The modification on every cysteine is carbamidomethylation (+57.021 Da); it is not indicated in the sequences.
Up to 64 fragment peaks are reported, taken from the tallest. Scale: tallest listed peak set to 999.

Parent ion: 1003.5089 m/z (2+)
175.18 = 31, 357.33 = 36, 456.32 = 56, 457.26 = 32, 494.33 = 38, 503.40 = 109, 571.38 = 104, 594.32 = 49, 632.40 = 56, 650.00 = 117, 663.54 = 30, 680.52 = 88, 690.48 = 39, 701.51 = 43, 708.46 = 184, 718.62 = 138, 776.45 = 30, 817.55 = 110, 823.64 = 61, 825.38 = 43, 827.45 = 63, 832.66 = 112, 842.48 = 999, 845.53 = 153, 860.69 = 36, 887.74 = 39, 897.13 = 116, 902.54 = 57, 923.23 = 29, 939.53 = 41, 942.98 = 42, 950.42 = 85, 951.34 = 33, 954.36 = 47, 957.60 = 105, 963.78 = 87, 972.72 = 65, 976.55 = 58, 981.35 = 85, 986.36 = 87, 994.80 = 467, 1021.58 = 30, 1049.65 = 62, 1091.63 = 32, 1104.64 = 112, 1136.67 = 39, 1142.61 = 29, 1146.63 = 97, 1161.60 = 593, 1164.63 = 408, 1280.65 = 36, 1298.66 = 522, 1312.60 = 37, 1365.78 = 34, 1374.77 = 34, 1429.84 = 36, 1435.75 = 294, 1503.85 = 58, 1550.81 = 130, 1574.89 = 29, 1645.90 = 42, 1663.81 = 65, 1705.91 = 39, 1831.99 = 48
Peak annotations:
* 175.18 = y1
* 503.40 = y5
* 632.40 = y6
* 842.48 = y8
* 957.60 = y9
* 1104.64 = y10
* 1161.60 = y11
* 1298.66 = y12
* 650.00 = y12++
* 1435.75 = y13
* 718.62 = y13++
* 1550.81 = y14
* 1663.81 = y15
* 832.66 = y15++
* 456.32 = b4
* 571.38 = b5
* 708.46 = b6
* 845.53 = b7
* 902.54 = b8
* 1049.65 = b9
* 1164.63 = b10
* 1374.77 = b12
* 1503.85 = b13
* 1574.89 = b14
* 1645.90 = b15
* 1831.99 = b17
* 825.38 = y8-NH3
* 939.53 = y9-H2O
* 1280.65 = y12-H2O
* 690.48 = b6-H2O
* 827.45 = b7-H2O
* 1146.63 = b10-H2O
* 680.52 = a6
* 817.55 = a7
* 1021.58 = a9
* 1136.67 = a10
* 994.80 = precursor-H2O++
ID: TLKLDHHGFDPLEAAGER (near certain)
Mods: none | Molecular formula: C88H136N26O28 | Monoisotopic mass: 2005.0017 Da | Bond coverage: 13 of 17 | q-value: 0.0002

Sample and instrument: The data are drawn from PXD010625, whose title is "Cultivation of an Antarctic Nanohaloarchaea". Cell pellet bead-beaten in RIPA buffer; proteins separated on 3-8% Tris-acetate gel, silver-stained, sliced by size range, reduced, alkylated, trypsin-digested in gel; nanoLC-MS/MS on Orbitrap Fusion Lumos. Experimental condition: run type: fraction series; organism: Candidatus Nanohaloarchaeum antarcticus with Halorubrum lacusprofundi (enrichment co-culture); material: cells (whole cell protein extract); extract: SDS-PAGE gel slice, in-gel trypsin digest; fraction: gel slice 52-95 kDa. The digest was prepared with trypsin. Instrument: Orbitrap Fusion Lumos. MS2 resolution: low (0.5 m/z tolerance).